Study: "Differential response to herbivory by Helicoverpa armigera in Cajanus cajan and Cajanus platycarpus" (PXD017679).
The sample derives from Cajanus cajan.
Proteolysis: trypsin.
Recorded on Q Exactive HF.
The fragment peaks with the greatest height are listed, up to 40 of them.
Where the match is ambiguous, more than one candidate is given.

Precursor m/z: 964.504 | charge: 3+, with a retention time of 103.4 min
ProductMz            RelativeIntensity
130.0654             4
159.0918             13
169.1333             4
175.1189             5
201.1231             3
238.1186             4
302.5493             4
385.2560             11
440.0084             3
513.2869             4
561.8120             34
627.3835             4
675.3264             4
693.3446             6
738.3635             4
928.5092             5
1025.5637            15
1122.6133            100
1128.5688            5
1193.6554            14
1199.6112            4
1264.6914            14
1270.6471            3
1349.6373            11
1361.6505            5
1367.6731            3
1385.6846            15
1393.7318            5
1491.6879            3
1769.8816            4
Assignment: WAAIHLGYSSLADIEAAPPTAELEPIR (prob. 90%)
Mods: none | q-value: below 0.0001 | Source protein: Glutamine-dependent NAD(+) synthetase (KK1_036274, A0A151RIE5) | Organism: Cajanus cajan | Residues whose order the peaks leave open: W1-L11, T20-E22, L23-E24, P25-I26
Peak identities: {"175.1189": "y1", "385.2560": "y3", "627.3835": "y5", "928.5092": "y8", "1025.5637": "y9", "513.2869": "y9++", "1122.6133": "y10", "561.8120": "y10++", "1193.6554": "y11", "1264.6914": "y12", "1393.7318": "y13", "1199.6112": "b11", "1270.6471": "b12", "1385.6846": "b13", "693.3446": "b13++", "1769.8816": "b17", "1367.6731": "b13-H2O", "201.1231": "int(SL)", "159.0918": "immonium W"}